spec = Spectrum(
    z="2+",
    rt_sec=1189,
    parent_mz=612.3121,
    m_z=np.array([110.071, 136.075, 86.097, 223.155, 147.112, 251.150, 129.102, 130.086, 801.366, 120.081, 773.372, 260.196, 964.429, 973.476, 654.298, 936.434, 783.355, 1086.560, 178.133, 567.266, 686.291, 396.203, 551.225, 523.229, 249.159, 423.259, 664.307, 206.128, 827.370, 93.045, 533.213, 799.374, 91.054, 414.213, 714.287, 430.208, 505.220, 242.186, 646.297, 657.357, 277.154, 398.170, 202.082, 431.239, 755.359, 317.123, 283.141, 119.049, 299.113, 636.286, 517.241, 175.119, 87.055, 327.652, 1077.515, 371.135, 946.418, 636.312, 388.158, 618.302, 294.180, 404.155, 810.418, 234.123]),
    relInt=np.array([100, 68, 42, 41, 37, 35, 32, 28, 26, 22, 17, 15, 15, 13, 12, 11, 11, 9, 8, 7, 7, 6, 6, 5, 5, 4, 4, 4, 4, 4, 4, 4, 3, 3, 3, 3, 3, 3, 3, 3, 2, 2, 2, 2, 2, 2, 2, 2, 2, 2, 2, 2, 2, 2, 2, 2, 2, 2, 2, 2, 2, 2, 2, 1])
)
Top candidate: HLYH(+15.99)SFYLK
How sure: 0.90
Modifications: oxidation on H4; Chemical formula: C60H82N14O14; Calculated monoisotopic mass: 1222.6135 Da; Matched intensity: 88%; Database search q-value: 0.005; Protein match: 60S ribosomal protein L19 (PF3D7_0614500, C6KSY6); Residues: 117-125; Organism: Plasmodium falciparum; Observed mass: 1222.610 Da
Fragment annotation: 147.112 y1, 260.196 y2, 423.259 y3, 657.357 y5, 810.418 y6, 973.476 y7, 1086.560 y8, 251.150 b2, 414.213 b3, 567.266 b4, 654.298 b5, 327.652 b5++, 801.366 b6, 964.429 b7, 1077.515 b8, 129.102 y1-H2O, 130.086 y1-NH3, 242.186 y2-H2O, 277.154 y4-NH3++, 396.203 b3-H2O, 636.286 b5-H2O, 783.355 b6-H2O, 946.418 b7-H2O, 223.155 a2, 773.372 a6, 936.434 a7, 317.123 int YH(+15.99), 388.158 int H(+15.99)SF, 398.170 int SFY, 404.155 int YH(+15.99)S, 430.208 int LYH(+15.99), 517.241 int LYH(+15.99)S, 551.225 int YH(+15.99)SF, 86.097 L/I immonium, 110.071 H immonium, 120.081 F immonium, 136.075 Y immonium

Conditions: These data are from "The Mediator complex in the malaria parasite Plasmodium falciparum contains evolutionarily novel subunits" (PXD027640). Source organism: Plasmodium falciparum 3D7. The sample: strain: 3D7; genotype: PfMed31 HA-tagged; treatment: bait: PfMed31-HA. Peptides were generated by digestion with trypsin. Run on Q Exactive.